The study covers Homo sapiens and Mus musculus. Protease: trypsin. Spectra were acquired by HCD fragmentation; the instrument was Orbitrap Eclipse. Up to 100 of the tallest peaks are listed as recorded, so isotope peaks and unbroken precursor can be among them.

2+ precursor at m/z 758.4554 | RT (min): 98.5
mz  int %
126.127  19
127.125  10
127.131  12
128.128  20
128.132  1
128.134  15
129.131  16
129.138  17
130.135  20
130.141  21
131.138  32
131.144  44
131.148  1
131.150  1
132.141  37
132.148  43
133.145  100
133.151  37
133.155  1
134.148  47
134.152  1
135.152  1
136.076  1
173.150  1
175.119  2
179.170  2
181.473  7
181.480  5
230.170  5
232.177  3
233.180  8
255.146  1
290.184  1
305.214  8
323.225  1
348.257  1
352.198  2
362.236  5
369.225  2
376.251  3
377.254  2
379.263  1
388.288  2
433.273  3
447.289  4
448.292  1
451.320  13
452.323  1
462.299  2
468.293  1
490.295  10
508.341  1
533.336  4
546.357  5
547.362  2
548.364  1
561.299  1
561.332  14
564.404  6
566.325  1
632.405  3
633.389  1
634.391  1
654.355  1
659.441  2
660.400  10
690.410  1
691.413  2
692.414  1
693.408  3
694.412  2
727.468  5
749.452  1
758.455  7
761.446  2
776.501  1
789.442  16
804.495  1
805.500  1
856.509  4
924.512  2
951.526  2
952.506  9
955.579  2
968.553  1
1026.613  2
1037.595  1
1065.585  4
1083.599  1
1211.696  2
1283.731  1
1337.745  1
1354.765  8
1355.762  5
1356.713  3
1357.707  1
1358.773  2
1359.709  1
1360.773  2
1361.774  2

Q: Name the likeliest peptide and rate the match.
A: [TMTpro]-GQAVEYLK[TMTpro] - very strong, 99%

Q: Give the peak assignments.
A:
451.320	y1
564.404	y2
727.468	y3
856.509	y4
955.579	y5
1026.613	y6
362.236	b1
490.295	b2
561.332	b3
660.400	b4
789.442	b5
952.506	b6
1065.585	b7
462.299	a2
533.336	a3
632.405	a4
761.446	a5
924.512	a6
1037.595	a7
749.452	parent-H2O++
758.455	parent++
136.076	imm Y
305.214	whole tag
126.127	reporter
127.125	reporter
127.131	reporter
128.128	reporter
128.132	reporter
128.134	reporter
129.131	reporter
129.138	reporter
130.135	reporter
130.141	reporter
131.138	reporter
131.144	reporter
131.148	reporter
131.150	reporter
132.141	reporter
132.148	reporter
133.145	reporter
133.151	reporter
133.155	reporter
134.148	reporter
134.152	reporter
135.152	reporter
452.323	y1 iso1